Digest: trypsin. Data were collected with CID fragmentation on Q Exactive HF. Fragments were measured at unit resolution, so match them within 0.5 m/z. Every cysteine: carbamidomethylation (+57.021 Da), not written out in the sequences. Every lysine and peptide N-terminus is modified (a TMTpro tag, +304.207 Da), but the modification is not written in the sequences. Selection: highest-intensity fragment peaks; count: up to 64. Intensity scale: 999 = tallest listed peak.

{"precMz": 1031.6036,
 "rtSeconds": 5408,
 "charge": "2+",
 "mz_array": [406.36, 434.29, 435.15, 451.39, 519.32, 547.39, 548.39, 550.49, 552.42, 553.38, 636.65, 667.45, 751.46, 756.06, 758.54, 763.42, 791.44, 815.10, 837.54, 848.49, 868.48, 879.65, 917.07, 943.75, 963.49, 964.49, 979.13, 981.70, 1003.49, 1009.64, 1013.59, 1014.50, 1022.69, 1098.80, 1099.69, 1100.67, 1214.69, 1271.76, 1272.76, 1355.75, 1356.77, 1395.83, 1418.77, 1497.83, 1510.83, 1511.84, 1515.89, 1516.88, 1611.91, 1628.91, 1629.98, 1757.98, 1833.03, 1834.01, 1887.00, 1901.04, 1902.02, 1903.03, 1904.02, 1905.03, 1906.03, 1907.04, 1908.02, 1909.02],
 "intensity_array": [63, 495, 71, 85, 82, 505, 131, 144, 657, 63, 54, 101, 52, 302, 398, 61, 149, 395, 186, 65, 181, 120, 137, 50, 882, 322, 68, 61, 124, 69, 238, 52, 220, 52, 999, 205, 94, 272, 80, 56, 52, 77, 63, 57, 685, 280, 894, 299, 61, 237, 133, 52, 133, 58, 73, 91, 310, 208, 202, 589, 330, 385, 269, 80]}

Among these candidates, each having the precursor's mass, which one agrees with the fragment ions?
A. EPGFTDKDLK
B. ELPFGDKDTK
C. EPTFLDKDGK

B; ELPFGDKDTK.

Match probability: 99%
Peak assignments: 1099.69 y4; 1515.89 y8; 963.49 b6; 1510.83 b8; 552.42 y2; 547.39 b2; 434.29 b1; 758.54 y8^2; 815.10 y9^2; 964.49 b6 M+1; 756.06 b8^2; 1516.88 y8 M+1; 1511.84 b8 M+1; 1271.76 y6; 1628.91 y9; 1022.69 prec-H2O^2; 1100.67 y4 M+1; 791.44 b4; 1629.98 y9 M+1; 548.39 b2 M+1; 667.45 y3; 1214.69 y5; 451.39 y1; 519.32 a2; 1272.76 y6 M+1; 1395.83 b7; 435.15 b1 M+1; 848.49 b5; 553.38 y2 M+1; 1418.77 y7; 406.36 a1; 763.42 a4; 1497.83 y8-H2O; 636.65 y6^2